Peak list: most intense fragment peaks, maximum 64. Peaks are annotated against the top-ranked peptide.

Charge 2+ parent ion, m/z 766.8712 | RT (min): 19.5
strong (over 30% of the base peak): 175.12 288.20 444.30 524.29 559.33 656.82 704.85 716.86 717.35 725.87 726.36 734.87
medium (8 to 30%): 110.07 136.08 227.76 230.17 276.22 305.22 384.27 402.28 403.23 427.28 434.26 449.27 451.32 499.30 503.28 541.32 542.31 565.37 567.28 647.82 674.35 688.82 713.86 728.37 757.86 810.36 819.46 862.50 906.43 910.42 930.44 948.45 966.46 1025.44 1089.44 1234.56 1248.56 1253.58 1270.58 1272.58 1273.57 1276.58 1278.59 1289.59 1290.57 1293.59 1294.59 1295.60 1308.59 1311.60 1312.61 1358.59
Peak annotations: y1 175.12 | y2 288.20 | y3 444.30 | y4 559.33 | y5 674.35 | y7 966.46 | b2 567.28 | b6 1089.44 | y3-NH3 427.28 | y4-H2O 541.32 | y4-NH3 542.31 | y7-H2O 948.45 | b2-CH4SO 503.28 | b6-CH4SO 1025.44 | precursor-CH4SO++ 734.87 | precursor-H2O++ 757.86 | Y immonium 136.08 | tag ion 305.22
Peptide: (+304.21)-M(+15.99)DYEDDRLR - 0.99
Mods: a TMTpro tag on the N-terminus and oxidation on M1 | Theoretical neutral mass: 1531.7261 Da | Error: +1.1 ppm | Intensity explained: 35% | Backbone bonds with an ion: 6 of 8 | Protein match: Matrin-3 (MATR3, P43243) | Species: Homo sapiens | Measured neutral mass: 1531.728 Da

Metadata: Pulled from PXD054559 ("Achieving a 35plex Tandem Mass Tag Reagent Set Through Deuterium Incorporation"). organism=Homo sapiens. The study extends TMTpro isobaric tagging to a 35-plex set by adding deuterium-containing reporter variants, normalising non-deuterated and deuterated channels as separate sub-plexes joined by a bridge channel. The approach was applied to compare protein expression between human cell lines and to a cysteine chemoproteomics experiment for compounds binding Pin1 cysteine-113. Digestion enzyme: trypsin. The method of fragmentation was HCD.